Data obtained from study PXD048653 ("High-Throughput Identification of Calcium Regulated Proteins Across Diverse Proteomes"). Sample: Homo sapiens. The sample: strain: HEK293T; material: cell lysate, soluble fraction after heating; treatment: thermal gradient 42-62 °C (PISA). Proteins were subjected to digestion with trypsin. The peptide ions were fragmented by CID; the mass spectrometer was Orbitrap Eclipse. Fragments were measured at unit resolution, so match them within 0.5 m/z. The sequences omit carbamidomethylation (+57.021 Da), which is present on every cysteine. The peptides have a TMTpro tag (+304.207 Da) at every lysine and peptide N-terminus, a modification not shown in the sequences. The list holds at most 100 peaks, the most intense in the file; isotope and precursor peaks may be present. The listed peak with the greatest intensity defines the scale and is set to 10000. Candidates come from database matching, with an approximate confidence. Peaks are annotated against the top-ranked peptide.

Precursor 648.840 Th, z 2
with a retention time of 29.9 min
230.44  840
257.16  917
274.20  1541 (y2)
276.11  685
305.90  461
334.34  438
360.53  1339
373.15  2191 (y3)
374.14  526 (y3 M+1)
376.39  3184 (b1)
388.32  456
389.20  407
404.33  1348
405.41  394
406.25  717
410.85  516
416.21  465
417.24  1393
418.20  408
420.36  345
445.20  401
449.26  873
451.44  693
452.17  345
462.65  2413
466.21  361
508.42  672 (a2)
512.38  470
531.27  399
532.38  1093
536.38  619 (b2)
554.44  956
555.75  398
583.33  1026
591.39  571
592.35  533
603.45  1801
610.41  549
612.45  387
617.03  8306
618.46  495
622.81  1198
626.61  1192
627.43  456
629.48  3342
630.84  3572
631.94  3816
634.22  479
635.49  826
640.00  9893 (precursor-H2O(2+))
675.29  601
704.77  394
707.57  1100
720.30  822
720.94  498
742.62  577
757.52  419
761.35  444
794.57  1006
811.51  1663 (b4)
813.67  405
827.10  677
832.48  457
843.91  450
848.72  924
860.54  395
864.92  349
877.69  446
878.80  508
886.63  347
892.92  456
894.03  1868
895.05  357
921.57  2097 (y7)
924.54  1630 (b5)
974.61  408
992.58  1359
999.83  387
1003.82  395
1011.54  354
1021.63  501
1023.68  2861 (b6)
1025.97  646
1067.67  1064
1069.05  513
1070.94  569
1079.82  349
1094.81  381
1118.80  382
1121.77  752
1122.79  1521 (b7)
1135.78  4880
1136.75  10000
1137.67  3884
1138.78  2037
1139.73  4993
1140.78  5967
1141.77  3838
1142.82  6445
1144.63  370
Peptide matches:
1. ACDCLVVR - good, 95%
Formula: C47[13C]7H94N14[15N]2O16S2
Explained intensity: 20%
Backbone bonds with an ion: 6 of 7
Organism: Homo sapiens
Residues whose order the peaks leave open: D3-C4